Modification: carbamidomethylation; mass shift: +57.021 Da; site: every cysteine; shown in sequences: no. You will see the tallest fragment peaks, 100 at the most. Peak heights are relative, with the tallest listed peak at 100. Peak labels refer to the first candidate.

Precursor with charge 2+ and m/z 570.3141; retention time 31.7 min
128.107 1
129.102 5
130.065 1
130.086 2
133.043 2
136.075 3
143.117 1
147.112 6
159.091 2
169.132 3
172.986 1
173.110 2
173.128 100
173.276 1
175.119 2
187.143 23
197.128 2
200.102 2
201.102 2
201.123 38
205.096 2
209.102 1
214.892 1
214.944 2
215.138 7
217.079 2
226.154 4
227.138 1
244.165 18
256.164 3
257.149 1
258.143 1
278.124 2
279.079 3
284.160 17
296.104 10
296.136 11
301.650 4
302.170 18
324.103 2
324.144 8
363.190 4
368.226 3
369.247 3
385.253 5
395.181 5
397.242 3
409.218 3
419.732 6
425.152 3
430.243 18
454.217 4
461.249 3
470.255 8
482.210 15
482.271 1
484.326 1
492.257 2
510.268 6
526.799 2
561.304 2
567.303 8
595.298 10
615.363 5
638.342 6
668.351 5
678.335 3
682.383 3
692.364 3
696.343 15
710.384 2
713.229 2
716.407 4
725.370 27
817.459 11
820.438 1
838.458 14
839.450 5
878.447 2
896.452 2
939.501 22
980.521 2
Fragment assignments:
129.102	y1-H2O
130.086	y1-NH3
147.112	y1
159.091	imm(W)
173.128	a2
187.143	internal-LT-CO
197.128	internal-LT-H2O
201.123	b2
209.102	internal-AH
215.138	internal-LT
226.154	y2-H2O
227.138	y2-NH3
244.165	y2
278.124	internal-SAH-H2O
284.160	b3-H2O
296.136	internal-SAH
302.170	b3
324.144	internal-HW
363.190	y6(2+)
395.181	internal-AHW
397.242	b4-H2O
409.218	internal-LSAH
419.732	y7(2+)
430.243	y3
461.249	y8-H2O(2+)
470.255	y8(2+)
482.210	internal-SAHW
526.799	y9(2+)
561.304	parent-H2O(2+)
567.303	y4
638.342	y5
682.383	a7
692.364	b7-H2O
710.384	b7
725.370	y6
820.438	y7-H2O
838.458	y7
878.447	b8-H2O
896.452	b8
939.501	y8
Possible identities:
  SLTLSAHWPK, probability 99%
Modifications: none
Elemental formula: C53H82N14O14
Calculated monoisotopic mass: 1138.6135 Da
Precursor error: +0.1 ppm
Intensity explained: 74%
Bonds covered: 9 of 9
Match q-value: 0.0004
Source protein: Mucin-2 (Fcgbpl1, E9PVG8)
Observed mass: 1138.614 Da
Stretches of unproven order: none

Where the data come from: The sample comes from Mus musculus. Protein digestion was performed with trypsin. The instrument in this experiment was Q Exactive HF; ions were fragmented by HCD.